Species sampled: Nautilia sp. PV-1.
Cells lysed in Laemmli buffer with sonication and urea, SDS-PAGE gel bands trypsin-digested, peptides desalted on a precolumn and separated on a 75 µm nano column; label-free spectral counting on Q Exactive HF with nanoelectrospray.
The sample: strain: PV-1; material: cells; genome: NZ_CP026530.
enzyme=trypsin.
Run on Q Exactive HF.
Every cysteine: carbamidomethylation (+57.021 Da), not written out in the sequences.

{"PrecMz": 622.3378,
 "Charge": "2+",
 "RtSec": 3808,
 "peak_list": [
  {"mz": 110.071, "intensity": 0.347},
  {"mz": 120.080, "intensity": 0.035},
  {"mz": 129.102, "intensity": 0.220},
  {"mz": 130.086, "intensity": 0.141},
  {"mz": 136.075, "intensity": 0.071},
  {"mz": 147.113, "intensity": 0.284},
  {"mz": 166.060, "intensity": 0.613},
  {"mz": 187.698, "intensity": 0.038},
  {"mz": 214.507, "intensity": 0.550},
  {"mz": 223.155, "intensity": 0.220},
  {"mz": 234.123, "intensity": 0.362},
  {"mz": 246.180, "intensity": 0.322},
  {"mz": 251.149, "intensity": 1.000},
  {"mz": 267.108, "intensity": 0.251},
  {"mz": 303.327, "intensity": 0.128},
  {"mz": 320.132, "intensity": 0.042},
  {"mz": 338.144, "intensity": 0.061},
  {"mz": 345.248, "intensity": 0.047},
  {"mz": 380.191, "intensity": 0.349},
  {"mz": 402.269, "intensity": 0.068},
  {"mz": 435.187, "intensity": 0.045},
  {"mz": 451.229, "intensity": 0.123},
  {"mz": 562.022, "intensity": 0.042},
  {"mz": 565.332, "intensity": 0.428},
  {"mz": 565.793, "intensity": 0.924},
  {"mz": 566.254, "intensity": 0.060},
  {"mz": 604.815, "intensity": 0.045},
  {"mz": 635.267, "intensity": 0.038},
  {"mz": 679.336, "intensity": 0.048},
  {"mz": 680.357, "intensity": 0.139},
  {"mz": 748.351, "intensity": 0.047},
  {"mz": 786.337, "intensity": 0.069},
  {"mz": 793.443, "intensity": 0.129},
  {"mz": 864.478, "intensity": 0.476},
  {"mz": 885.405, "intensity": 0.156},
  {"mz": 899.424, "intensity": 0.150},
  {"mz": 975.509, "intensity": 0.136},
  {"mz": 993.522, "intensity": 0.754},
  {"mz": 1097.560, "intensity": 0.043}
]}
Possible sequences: {"IHEAIDYGVVK": "99%"}
Precursor mass error: +0.2 ppm
Explained intensity: 76%
Bonds covered: 10 of 10
Protein match: Fructose-bisphosphate aldolase (fbaA, B9L8T6)
Position in protein: 273-283
Precursor neutral mass: 1242.661 Da
Residues whose order the peaks leave open: none
What each peak is:
110.071 → imm H
129.102 → y1-H2O
130.086 → y1-NH3
136.075 → imm Y
147.113 → y1
223.155 → a2
246.180 → y2
251.149 → b2
267.108 → internal HE
320.132 → internal HEA-H2O
338.144 → internal HEA
345.248 → y3
380.191 → b3
402.269 → y4
435.187 → internal DYGV
451.229 → b4
565.332 → y5
565.793 → y10(2+)
679.336 → b6
680.357 → y6
793.443 → y7
864.478 → y8
899.424 → b8
975.509 → y9-H2O
993.522 → y9
1097.560 → b10